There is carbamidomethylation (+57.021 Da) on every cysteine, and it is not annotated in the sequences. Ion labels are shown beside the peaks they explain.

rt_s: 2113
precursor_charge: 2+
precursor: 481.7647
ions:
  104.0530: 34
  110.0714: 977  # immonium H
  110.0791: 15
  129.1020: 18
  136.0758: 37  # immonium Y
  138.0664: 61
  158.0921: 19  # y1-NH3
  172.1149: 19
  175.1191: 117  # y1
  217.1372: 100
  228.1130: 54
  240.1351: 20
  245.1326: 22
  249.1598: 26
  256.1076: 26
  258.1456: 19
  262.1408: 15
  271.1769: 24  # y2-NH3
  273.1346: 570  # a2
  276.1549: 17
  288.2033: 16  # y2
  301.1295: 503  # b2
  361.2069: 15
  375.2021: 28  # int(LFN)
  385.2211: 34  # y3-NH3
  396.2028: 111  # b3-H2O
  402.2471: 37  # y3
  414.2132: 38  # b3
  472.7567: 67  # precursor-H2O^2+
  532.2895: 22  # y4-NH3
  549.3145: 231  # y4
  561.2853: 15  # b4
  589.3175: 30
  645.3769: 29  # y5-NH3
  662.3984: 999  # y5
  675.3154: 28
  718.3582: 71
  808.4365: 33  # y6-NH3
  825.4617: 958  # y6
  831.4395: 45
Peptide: HYLFNLR
Confidence in the match: possible, 50%
Runners-up: HYIFNLR (possible, 50%)
These differ only by I and L, which have the same mass.
Observed mass: 961.515 Da

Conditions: The sample: run type: standard; material: synthetic tryptic peptide pool. The instrument in this experiment was Orbitrap Fusion ETD; ions were fragmented by HCD. Material: synthetic peptides.